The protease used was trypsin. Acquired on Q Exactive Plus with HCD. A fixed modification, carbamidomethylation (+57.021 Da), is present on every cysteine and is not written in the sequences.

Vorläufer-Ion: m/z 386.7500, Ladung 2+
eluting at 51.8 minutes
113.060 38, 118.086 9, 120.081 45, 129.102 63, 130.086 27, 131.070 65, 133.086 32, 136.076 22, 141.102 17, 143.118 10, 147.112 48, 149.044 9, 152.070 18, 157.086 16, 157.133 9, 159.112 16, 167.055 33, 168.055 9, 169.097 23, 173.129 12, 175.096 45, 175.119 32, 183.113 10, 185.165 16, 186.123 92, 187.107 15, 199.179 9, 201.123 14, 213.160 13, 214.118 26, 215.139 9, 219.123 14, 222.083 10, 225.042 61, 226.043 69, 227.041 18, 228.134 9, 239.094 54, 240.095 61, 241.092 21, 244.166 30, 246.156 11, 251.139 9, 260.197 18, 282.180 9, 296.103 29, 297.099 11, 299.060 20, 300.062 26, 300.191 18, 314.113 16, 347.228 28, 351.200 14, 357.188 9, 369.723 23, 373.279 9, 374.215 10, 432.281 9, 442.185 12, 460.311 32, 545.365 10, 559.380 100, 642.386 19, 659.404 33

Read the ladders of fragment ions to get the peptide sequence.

The 2+ precursor ion, m/z 386.7500, has neutral mass 771.485 Da.

y ladder from the C-terminus, baseline water + proton = 19.018:
y1 147.112: +128.094 = K
y2 260.197: +113.085 = L/I
y3 347.228: +87.031 = S
y4 460.311: +113.083 = L/I
y5 559.380: +99.069 = V
From the last y ion to the whole peptide (MH+): 213.11 = a gap (could be G + R, or N + V, in either order)

These singly charged ions give only part of the sequence: [213.11]VLSLK. Any L could be I.

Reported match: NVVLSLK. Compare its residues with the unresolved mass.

The gap of 213.11 is NV, calculated 213.111.
Calculated mass 771.485 Da; observed 771.485 Da.

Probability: 0.95
Assignments:
y1 147.112
y2 260.197
y3 347.228
y4 460.311
y5 559.380
b2 214.118
y1-H2O 129.102
y1-NH3 130.086
a2 186.123
int. VLS-H2O 282.180
int. VLS 300.191